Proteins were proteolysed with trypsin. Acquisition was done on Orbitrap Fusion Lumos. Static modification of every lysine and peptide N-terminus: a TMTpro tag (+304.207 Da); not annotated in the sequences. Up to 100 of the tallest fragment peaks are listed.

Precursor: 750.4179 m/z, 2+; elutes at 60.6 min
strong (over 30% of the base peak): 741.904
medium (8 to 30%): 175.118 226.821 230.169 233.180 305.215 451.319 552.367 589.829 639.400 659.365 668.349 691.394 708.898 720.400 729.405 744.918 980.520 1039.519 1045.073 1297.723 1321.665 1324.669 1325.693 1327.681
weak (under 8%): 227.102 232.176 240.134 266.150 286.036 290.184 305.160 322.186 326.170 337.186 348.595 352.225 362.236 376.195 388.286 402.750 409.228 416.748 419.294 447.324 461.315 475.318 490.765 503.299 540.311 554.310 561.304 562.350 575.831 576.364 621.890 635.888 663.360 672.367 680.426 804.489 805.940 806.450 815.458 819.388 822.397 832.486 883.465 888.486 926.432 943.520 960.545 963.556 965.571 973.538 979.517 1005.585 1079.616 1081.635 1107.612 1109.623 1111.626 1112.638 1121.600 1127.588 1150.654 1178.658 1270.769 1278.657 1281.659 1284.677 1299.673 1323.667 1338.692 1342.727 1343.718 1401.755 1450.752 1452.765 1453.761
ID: RLEEAGFAFR [99%]
Modified residues: only the fixed ones; Chemical formula: C62[13C]7H107N17[15N]2O18; Calculated mass: 1498.8217 Da; Error: -0.3 ppm; Share of listed intensity explained: 33%; Observed mass: 1498.821 Da; Residues whose order the peaks leave open: A5-G6
Fragment annotation:
mz,ion
741.904,parent-NH3^2
175.118,y1
668.349,y6
589.829,b8^2
305.215,intact tag
1039.519,y9
832.486,b4
554.310,b7^2
1150.654,a8
1178.658,b8
461.315,b1
663.360,b9^2
305.160,y2-NH3
1107.612,b7
1079.616,a7
322.186,y2
943.520,b6-NH3
804.489,a4
326.170,y6-NH3^2
960.545,b6
926.432,y8
815.458,b4-NH3
376.195,y3-NH3
Probably co-isolated: GLTDKFPEDSTK (3+), giving y1 451.319, b2 475.318, y2 552.367, b3 576.364, y3 639.400, b4 691.394, y5 883.465, y6 980.520, y7 1127.588, b6 1270.769